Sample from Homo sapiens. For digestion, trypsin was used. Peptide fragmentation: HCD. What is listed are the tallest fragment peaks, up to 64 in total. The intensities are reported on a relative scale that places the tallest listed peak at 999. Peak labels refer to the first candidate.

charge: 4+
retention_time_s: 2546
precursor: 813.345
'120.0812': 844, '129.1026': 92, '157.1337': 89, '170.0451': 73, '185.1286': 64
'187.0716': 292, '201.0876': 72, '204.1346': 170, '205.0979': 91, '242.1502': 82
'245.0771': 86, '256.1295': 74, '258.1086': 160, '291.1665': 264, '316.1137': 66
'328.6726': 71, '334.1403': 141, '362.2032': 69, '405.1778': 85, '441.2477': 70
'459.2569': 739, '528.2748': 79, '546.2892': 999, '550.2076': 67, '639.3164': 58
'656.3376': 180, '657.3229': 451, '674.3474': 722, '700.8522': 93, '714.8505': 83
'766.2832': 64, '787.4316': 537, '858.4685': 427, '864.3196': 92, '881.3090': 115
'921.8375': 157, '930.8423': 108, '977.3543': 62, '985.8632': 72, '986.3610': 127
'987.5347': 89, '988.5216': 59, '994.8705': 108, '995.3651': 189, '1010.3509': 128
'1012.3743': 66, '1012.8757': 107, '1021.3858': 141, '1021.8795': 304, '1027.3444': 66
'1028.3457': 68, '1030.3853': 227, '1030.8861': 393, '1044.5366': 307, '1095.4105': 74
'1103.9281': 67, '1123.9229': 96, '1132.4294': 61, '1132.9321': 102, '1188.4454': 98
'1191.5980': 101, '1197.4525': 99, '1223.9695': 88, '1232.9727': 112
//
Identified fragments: 120.0812 is imm F, 129.1026 is y1-H2O, 157.1337 is internal AL-CO, 185.1286 is internal AL, 187.0716 is internal GE, 201.0876 is internal EA, 204.1346 is y2, 205.0979 is internal FG, 242.1502 is internal LQ, 245.0771 is internal ED, 256.1295 is internal SPA, 258.1086 is internal GEA, 291.1665 is y3, 316.1137 is internal DEA, 328.6726 is y7-H2O(2+), 334.1403 is internal FGE, 362.2032 is y4, 405.1778 is internal EAFG, 441.2477 is y5-H2O, 459.2569 is y5, 528.2748 is y6-H2O, 546.2892 is y6, 550.2076 is b4-NH3, 656.3376 is y7-H2O, 657.3229 is y7-NH3, 674.3474 is y7, 766.2832 is b6-NH3, 787.4316 is y8, 858.4685 is y9, 864.3196 is b14-NH3(2+), 881.3090 is b7-NH3, 921.8375 is b15-NH3(2+), 985.8632 is b16-H2O(2+), 986.3610 is b16-NH3(2+), 994.8705 is b16(2+), 995.3651 is b16(2+)+i, 1010.3509 is b8-NH3, 1021.3858 is b17-H2O(2+), 1021.8795 is b17-NH3(2+), 1030.3853 is b17(2+), 1030.8861 is b17(2+)+i, 1044.5366 is y11, 1095.4105 is b18-NH3(2+), 1103.9281 is b18(2+), 1123.9229 is b19-NH3(2+), 1132.4294 is b19(2+), 1132.9321 is b19(2+)+i, 1188.4454 is b20-NH3(2+), 1191.5980 is y12
Potential peptides:
  QWDHSEDEKETDEDDEAFGEALQSPASGK | good
Modifications: none
Chemical formula: C135H196N36O58
Calculated mass: 3249.3494 Da
Bonds covered: 12 of 28
Source protein: Outer dynein arm-docking complex subunit 4 (ODAD4, Q96NG3)
Location: 538-566
Organism: Homo sapiens
Observed mass: 3249.351 Da
Stretches of unproven order: Q1-E16, G28-K29